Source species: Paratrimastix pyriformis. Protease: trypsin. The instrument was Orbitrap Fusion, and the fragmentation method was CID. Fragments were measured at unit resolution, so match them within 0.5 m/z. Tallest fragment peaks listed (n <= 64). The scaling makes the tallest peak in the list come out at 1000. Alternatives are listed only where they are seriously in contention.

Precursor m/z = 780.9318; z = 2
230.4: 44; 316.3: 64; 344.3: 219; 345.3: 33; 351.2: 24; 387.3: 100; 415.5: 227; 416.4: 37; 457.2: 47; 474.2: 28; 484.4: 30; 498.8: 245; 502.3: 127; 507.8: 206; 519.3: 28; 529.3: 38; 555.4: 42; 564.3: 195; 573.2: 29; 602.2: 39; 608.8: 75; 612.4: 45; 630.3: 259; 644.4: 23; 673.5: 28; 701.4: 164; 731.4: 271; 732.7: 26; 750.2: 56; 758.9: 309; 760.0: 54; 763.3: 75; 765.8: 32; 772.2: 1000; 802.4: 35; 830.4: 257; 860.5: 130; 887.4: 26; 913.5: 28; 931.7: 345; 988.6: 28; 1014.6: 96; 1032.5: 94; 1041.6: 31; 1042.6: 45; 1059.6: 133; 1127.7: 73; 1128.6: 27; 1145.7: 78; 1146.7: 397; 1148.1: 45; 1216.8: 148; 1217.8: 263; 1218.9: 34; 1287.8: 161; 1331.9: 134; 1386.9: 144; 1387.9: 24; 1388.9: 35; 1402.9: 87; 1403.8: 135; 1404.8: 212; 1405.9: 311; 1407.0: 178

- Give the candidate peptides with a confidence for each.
  (+229.16)-NASQAETTLAAVR (0.99)

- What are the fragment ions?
  y5 (529.3), y7 (731.4), y8 (860.5), y9 (931.7), y10 (1059.6), y11 (1146.7), y12 (1217.8), b1 (344.3), b2 (415.5), b3 (502.3), b5 (701.4), b6 (830.4), b8 (1032.5), b9 (1145.7), b10 (1216.8), b11 (1287.8), b12 (1386.9), y10-H2O (1041.6), y10-NH3 (1042.6), b3-H2O (484.4), b8-H2O (1014.6), b9-H2O (1127.7), a1 (316.3), a2 (387.3), a3 (474.2), a5 (673.5), a6 (802.4), b4 or y6 (630.3), precursor-H2O 2+ (772.2), y12 iso1 (1218.9), b12 iso1 (1387.9)

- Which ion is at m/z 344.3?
  The identity of the m/z 344.3 peak is b1: the first residue (N), charge 1+.

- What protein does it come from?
  Prefoldin subunit 3 (PAPYR_6203, A0ABQ8UH28), residues 145 to 157.

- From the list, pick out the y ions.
  y5, y7, y8, y9, y10, y11 and y12.